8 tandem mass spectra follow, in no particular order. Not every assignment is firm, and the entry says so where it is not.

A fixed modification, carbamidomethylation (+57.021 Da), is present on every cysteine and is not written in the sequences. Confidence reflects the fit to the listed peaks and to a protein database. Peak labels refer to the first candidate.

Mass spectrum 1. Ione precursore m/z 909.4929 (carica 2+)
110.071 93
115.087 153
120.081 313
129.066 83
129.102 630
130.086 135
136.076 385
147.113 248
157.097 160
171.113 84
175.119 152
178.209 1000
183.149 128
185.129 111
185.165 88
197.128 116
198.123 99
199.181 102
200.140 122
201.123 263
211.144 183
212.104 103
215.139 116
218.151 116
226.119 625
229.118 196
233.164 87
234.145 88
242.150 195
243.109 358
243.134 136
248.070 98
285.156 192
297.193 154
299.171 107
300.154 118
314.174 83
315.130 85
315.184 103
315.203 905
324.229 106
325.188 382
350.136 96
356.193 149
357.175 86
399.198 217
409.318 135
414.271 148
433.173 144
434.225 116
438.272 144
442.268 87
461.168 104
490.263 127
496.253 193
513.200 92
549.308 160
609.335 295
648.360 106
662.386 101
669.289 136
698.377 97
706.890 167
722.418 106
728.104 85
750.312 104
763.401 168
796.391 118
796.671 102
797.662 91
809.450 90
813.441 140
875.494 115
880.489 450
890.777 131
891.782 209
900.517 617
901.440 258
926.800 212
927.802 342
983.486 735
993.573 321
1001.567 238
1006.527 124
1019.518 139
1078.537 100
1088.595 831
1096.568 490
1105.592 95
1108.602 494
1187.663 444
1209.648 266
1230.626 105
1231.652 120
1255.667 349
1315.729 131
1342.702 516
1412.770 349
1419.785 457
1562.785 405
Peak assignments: 147.113 -> y1 +K, 218.151 -> y2 +A, 315.203 -> y3 +P, 414.271 -> y4 +V, 763.401 -> y7 +FSD, 983.486 -> y9 +GY, 1096.568 -> y10 +I, 1209.648 -> y11 +L, 1419.785 -> y13 +PL, 609.335 -> b5, 722.418 -> b6 +L, 129.102 -> y1-H2O, 130.086 -> y1-NH3, 200.140 -> y2-H2O, 201.123 -> y2-NH3, 297.193 -> y3-H2O, 875.494 -> b8-NH3, 324.229 -> internal-PLL, 350.136 -> internal-FSD, 513.200 -> internal-YFSD, 120.081 -> imm(F), 136.076 -> imm(Y)
Match: (ac)-IQN(deam)PLLIGYFSDVPAK
Confidence: 0.60
Next best: (ac)-IQ(deam)NPLLIGYFSDVPAK - 0.40
Too few site-determining ions to place the modification firmly.
Precursor neutral mass: 1816.971 Da

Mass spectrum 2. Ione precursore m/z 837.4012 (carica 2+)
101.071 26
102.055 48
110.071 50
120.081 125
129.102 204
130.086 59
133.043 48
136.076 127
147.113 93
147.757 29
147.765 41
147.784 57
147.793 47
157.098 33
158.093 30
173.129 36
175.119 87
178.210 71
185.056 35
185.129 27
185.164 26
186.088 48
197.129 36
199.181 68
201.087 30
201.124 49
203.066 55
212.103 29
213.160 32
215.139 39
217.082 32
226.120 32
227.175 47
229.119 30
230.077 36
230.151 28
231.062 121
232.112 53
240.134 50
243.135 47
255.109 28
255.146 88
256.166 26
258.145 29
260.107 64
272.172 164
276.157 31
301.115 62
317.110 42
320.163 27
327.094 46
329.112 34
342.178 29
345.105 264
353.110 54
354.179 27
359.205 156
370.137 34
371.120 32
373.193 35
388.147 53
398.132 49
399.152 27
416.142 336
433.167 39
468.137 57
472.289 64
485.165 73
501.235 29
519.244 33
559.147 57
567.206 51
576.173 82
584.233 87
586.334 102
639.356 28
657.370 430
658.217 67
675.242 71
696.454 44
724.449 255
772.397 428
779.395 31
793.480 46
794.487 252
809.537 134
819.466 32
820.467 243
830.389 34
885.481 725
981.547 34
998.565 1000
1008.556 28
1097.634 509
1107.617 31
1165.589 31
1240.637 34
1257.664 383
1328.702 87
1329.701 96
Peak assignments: 175.119 -> y1 +R, 272.172 -> y2 +P, 359.205 -> y3 +S, 472.289 -> y4 +L, 586.334 -> y5 +N, 657.370 -> y6 +A, 772.397 -> y7 +D, 885.481 -> y8 +L, 998.565 -> y9 +I, 1097.634 -> y10 +V, 1257.664 -> y11 +C, 1328.702 -> y12 +A, 779.395 -> y14 2+ +DN, 231.062 -> b2 +DD, 345.105 -> b3 +N, 416.142 -> b4 +A, 576.173 -> b5 +C, 675.242 -> b6 +V, 158.093 -> y1-NH3, 255.146 -> y2-NH3, 342.178 -> y3-NH3, 639.356 -> y6-H2O, 981.547 -> y9-NH3, 1240.637 -> y11-NH3, 327.094 -> b3-H2O, 398.132 -> b4-H2O, 559.147 -> b5-NH3, 658.217 -> b6-NH3, 203.066 -> a2, 317.110 -> a3, 388.147 -> a4, 173.129 -> internal-LS-CO, 185.164 -> internal-VI-CO, 186.088 -> internal-NA, 199.181 -> internal-IL-CO, 201.124 -> internal-LS, 213.160 -> internal-VI, 227.175 -> internal-IL, 229.119 -> internal-LD, 230.077 -> internal-DN, 232.112 -> internal-CV-CO, 260.107 -> internal-CV, 301.115 -> internal-DNA, 373.193 -> internal-CVI, 133.043 -> imm(C(cam)), 1329.701 -> y12 isotope
Match: DDNACVILDANLSPR isolated at M+1
Confidence: 0.99
Monoisotopic mass: 1671.7886 Da | Explained intensity: 66% | Precursor neutral mass: 1672.788 Da (M+1 peak)

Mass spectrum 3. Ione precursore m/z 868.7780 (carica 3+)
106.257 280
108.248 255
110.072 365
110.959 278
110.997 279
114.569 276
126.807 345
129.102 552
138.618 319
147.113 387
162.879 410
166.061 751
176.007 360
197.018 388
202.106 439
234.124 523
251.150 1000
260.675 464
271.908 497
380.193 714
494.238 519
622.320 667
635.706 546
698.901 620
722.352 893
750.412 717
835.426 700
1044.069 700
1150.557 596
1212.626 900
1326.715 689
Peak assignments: no assignments
Match: unknown
Precursor neutral mass: 2603.312 Da

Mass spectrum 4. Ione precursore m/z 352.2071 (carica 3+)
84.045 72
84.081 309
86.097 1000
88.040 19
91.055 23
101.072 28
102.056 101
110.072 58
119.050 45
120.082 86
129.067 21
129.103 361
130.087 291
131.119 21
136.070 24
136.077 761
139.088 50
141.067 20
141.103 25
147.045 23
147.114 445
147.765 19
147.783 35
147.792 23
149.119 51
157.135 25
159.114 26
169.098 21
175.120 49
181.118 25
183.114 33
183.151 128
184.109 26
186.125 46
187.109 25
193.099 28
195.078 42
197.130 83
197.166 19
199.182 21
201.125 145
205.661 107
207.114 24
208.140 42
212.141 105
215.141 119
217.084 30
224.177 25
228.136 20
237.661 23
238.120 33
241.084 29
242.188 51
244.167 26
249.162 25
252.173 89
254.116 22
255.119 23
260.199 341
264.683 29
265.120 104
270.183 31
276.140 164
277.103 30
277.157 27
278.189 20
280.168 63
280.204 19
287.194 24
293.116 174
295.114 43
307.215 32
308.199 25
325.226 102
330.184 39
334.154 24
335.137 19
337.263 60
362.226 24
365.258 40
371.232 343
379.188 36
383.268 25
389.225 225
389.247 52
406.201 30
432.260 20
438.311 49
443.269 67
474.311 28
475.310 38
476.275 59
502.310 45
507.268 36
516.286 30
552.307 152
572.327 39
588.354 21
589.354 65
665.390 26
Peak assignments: 147.114 -> y1 +K, 260.199 -> y2 +I, 552.307 -> y4 +YE, 276.140 -> b2 +M(ox)K, 389.225 -> b3 +I, 502.310 -> b4 +L, 129.103 -> y1-H2O, 130.087 -> y1-NH3, 242.188 -> y2-H2O, 371.232 -> y3-H2O, 212.141 -> b2-CH4SO, 325.226 -> b3-CH4SO, 438.311 -> b4-CH4SO, 474.311 -> a4, 249.162 -> internal-LY-CO, 265.120 -> internal-YE-CO, 277.157 -> internal-LY, 293.116 -> internal-YE, 406.201 -> internal-LYE, 84.045 -> imm(E-H2O), 84.081 -> imm(K-NH3), 86.097 -> imm(L/I), 102.056 -> imm(E), 136.077 -> imm(Y)
Match: M(ox)KILYEIK isolated at M+1
Confidence: 0.99
Monoisotopic mass: 1052.5940 Da | Explained intensity: 64% | Precursor neutral mass: 1053.599 Da (M+1 peak)

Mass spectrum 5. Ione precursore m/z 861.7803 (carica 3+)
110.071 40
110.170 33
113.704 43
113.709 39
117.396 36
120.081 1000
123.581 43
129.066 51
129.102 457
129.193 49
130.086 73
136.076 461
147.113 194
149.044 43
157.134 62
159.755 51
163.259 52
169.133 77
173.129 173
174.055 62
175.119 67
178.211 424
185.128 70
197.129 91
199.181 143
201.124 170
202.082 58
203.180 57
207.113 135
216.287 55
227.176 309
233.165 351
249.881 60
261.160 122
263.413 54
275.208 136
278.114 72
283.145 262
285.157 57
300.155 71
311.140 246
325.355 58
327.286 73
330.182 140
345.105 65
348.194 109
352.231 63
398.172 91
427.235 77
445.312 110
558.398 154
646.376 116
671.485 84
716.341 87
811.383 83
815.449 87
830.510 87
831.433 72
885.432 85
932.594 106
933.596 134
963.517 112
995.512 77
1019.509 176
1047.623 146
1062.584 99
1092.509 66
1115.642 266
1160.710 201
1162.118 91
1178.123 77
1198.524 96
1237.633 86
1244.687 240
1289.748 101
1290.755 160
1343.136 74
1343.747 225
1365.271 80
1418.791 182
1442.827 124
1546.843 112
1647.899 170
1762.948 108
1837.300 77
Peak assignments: 147.113 -> y1 +K, 275.208 -> y2 +K, 445.312 -> y4 +GL, 558.398 -> y5 +L, 671.485 -> y6 +I, 932.594 -> y8 +NF, 1047.623 -> y9 +D, 1160.710 -> y10 +I, 1289.748 -> y11 +E, 1418.791 -> y12 +E, 1546.843 -> y13 +Q, 1647.899 -> y14 +T, 201.124 -> b2 +IS, 348.194 -> b3 +F, 129.102 -> y1-H2O, 130.086 -> y1-NH3, 815.449 -> y14-H2O 2+, 330.182 -> b3-H2O, 173.129 -> a2, 398.172 -> internal-SFY, 120.081 -> imm(F), 136.076 -> imm(Y), 933.596 -> y8 isotope, 1290.755 -> y11 isotope
Match: ISFYFYNTQEEIDNFILGLKK isolated at M+1
Confidence: 0.90
Monoisotopic mass: 2581.3104 Da | Explained intensity: 43% | Precursor neutral mass: 2582.319 Da (M+1 peak)

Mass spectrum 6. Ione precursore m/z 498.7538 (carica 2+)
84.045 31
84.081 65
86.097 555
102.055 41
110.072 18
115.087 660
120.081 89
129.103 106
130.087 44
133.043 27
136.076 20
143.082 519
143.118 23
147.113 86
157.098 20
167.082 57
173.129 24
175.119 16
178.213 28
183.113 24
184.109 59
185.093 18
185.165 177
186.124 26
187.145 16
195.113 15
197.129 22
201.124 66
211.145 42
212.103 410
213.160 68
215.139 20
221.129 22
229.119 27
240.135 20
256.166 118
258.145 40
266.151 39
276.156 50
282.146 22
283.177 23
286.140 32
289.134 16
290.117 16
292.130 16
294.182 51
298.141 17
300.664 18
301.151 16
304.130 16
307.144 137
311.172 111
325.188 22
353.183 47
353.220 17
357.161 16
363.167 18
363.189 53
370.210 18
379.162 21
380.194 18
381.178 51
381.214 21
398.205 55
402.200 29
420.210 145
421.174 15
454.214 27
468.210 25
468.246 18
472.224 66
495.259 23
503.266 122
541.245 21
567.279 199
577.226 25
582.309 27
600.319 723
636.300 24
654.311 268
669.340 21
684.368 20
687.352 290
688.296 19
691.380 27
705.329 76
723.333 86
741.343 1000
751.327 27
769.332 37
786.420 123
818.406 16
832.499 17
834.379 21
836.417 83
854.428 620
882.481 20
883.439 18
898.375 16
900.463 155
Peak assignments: 147.113 -> y1 +K, 276.156 -> y2 +E, 363.189 -> y3 +S, 420.210 -> y4 +G, 567.279 -> y5 +F, 654.311 -> y6 +S, 741.343 -> y7 +S, 854.428 -> y8 +L, 129.103 -> y1-H2O, 130.087 -> y1-NH3, 258.145 -> y2-H2O, 402.200 -> y4-H2O, 636.300 -> y6-H2O, 723.333 -> y7-H2O, 836.417 -> y8-H2O, 292.130 -> internal-SFG, 379.162 -> internal-SSFG, 421.174 -> internal-FGSE, 84.045 -> imm(E-H2O), 84.081 -> imm(K-NH3), 86.097 -> imm(L/I), 102.055 -> imm(E), 120.081 -> imm(F)
Match: (ac)-VLSSFGSEK isolated at M+1
Confidence: 0.90
Monoisotopic mass: 994.4971 Da | Explained intensity: 41% | Precursor neutral mass: 995.493 Da (M+1 peak)

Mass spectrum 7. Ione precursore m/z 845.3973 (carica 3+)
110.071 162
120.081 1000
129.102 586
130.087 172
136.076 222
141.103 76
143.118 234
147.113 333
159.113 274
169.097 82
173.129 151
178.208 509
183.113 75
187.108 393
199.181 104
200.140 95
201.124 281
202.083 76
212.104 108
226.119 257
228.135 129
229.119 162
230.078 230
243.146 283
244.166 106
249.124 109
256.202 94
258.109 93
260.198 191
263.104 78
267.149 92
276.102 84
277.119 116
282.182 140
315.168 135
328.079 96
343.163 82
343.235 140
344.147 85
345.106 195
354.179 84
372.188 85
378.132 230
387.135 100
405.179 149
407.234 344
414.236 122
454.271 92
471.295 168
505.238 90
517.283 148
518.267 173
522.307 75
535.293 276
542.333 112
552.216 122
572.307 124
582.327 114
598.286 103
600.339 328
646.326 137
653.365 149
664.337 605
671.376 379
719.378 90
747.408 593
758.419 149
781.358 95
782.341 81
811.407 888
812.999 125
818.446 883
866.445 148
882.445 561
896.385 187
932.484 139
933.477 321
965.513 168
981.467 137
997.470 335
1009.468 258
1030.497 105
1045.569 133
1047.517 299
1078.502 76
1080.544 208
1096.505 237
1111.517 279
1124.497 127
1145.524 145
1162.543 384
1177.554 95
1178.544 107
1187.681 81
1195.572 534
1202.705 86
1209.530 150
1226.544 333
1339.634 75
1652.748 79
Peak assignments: 147.113 -> y1 +K, 260.198 -> y2 +I, 407.234 -> y3 +M(ox), 535.293 -> y4 +Q, 664.337 -> y5 +E, 811.407 -> y6 +F, 882.445 -> y7 +A, 997.470 -> y8 +D, 1111.517 -> y9 +N, 1226.544 -> y10 +D, 1339.634 -> y11 +L, 187.108 -> b2 +VS, 414.236 -> b4 +IN, 542.333 -> b5 +K, 671.376 -> b6 +E, 818.446 -> b7 +F, 965.513 -> b8 +F, 1080.544 -> b9 +D, 1195.572 -> b10 +D, 598.286 -> b10 2+, 1652.748 -> b14, 129.102 -> y1-H2O, 130.087 -> y1-NH3, 343.235 -> y3-CH4SO, 471.295 -> y4-CH4SO, 517.283 -> y4-H2O, 518.267 -> y4-NH3, 600.339 -> y5-CH4SO, 646.326 -> y5-H2O, 747.408 -> y6-CH4SO, 933.477 -> y8-CH4SO, 1047.517 -> y9-CH4SO, 1162.543 -> y10-CH4SO, 169.097 -> b2-H2O, 282.182 -> b3-H2O, 653.365 -> b6-H2O, 1177.554 -> b10-H2O, 1178.544 -> b10-NH3, 159.113 -> a2, 173.129 -> internal-SI-CO, 183.113 -> internal-SI-H2O, 200.140 -> internal-IN-CO, 201.124 -> internal-SI, 202.083 -> internal-DN-CO, 228.135 -> internal-IN, 229.119 -> internal-DL, 230.078 -> internal-DN, 243.146 -> internal-NK, 249.124 -> internal-EF-CO, 258.109 -> internal-EQ, 263.104 -> internal-FD, 276.102 -> internal-QM(ox), 277.119 -> internal-EF, 315.168 -> internal-SIN, 343.163 -> internal-LDN, 344.147 -> internal-DDL, 345.106 -> internal-DND, 354.179 -> internal-NKE-H2O, 372.188 -> internal-NKE, 378.132 -> internal-FDD, 405.179 -> internal-FEQ, 552.216 -> internal-FEQM(ox), 120.081 -> imm(F)
Match: VSINKEFFDDLDNDAFEQM(ox)IK
Confidence: 0.99
Monoisotopic mass: 2533.1683 Da | Explained intensity: 75% | Precursor neutral mass: 2533.170 Da

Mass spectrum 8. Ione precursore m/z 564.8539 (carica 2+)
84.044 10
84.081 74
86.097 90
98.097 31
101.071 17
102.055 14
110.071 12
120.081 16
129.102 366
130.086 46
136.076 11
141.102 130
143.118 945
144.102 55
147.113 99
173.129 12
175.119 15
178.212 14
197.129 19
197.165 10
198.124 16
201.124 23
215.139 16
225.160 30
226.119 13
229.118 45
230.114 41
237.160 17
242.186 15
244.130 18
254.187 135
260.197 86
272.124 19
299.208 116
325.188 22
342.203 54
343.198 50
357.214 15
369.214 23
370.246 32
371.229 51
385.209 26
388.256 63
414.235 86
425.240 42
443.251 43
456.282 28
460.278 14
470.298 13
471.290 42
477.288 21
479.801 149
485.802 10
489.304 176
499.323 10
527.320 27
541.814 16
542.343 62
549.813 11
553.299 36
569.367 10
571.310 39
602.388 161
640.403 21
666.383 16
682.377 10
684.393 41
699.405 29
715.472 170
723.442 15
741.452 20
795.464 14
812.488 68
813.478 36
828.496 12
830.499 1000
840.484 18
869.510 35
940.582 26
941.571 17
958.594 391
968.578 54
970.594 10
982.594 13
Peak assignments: no assignments
Match: none found
Precursor neutral mass: 1127.693 Da

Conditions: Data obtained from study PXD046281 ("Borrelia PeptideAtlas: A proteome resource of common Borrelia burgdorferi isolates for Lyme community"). Sample source (organism): Borreliella burgdorferi. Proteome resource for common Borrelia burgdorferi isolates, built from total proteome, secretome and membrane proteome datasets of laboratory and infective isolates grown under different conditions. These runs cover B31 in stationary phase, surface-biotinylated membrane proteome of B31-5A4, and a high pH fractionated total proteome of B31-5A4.